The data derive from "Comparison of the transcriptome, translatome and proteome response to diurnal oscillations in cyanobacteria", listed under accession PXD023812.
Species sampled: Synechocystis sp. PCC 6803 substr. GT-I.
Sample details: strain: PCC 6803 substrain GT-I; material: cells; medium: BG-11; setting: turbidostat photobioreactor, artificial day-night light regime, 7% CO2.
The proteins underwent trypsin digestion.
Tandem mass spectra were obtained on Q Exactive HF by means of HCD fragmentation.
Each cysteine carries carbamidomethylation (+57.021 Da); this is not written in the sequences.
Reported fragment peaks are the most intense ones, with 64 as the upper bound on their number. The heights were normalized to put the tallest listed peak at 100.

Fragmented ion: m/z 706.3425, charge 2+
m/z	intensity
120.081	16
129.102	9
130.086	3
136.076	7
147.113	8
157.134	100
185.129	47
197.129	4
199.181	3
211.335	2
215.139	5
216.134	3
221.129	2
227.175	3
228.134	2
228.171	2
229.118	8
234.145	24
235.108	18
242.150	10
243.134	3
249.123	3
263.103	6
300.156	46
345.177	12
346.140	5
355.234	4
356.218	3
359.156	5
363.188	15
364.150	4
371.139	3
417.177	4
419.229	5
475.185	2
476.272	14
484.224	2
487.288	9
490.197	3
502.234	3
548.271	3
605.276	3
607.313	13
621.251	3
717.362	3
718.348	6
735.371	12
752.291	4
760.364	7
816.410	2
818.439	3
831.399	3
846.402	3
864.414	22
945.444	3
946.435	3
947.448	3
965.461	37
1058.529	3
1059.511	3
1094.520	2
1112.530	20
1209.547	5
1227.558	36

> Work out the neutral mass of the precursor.
First m/z − 1.00728, then × 2: 1410.670 Da.

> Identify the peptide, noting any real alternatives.
ALDFTEQMLESK (confidence 0.99)

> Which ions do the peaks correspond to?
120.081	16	imm. F
129.102	9	y1-18
130.086	3	y1-17
136.076	7	?
147.113	8	y1
157.134	100	a2
185.129	47	b2
197.129	4	?
199.181	3	?
211.335	2	?
215.139	5	internal LE-28
216.134	3	y2-18
221.129	2	internal FT-28
227.175	3	?
228.134	2	?
228.171	2	?
229.118	8	internal LD
234.145	24	y2
235.108	18	internal DF-28
242.150	10	?
243.134	3	internal LE
249.123	3	internal FT
263.103	6	internal DF
300.156	46	b3
345.177	12	y3-18
346.140	5	internal DFT-18
355.234	4	?
356.218	3	?
359.156	5	internal TEQ
363.188	15	y3
364.150	4	internal DFT
371.139	3	?
417.177	4	?
419.229	5	?
475.185	2	?
476.272	14	y4
484.224	2	?
487.288	9	?
490.197	3	internal TEQM
502.234	3	internal EQML
548.271	3	b5
605.276	3	y10-18^2+
607.313	13	y5
621.251	3	?
717.362	3	y6-18
718.348	6	y6-17
735.371	12	y6
752.291	4	?
760.364	7	?
816.410	2	?
818.439	3	?
831.399	3	?
846.402	3	y7-18
864.414	22	y7
945.444	3	?
946.435	3	?
947.448	3	y8-18
965.461	37	y8
1058.529	3	?
1059.511	3	?
1094.520	2	y9-18
1112.530	20	y9
1209.547	5	y10-18
1227.558	36	y10

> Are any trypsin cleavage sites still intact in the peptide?
Count: 0.